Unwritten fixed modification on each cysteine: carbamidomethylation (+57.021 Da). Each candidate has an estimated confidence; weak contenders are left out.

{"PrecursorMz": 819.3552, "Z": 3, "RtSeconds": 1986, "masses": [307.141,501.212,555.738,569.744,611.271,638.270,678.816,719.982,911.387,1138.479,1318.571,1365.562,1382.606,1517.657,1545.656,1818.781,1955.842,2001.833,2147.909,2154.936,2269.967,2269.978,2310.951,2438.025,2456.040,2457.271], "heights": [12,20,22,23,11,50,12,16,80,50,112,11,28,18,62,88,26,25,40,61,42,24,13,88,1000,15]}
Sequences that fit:
#1 WDAQHPHEHPFYPNTYECK [0.99]
Mods: only the fixed ones
Chemical formula: C112H146N30O32S
Error: -0.1 ppm
Matched intensity: 87%
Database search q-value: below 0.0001
Source protein: Macrophage stimulating 1 (mst1, A0A8D0A2A7)
Protein positions: 366-384
Stretches of unproven order: A3-Q4, P6-H9, P13-E17, C18-K19
Identified fragments: 2456.04 precursor, 1318.57 y10, 1818.78 y14, 911.39 y7, 1545.66 b12, 2154.94 y17, 1138.48 b9, 638.27 b5, 2269.97 y18, 1382.61 b11, 1955.84 y15, 569.74 b9^2, 501.21 b4, 1517.66 a12, 307.14 y2, 1365.56 b11-NH3, 611.27 y9^2

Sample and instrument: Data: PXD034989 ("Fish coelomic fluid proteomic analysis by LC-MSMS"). The proteins were cleaved with trypsin. Note that the instrument was timsTOF Pro.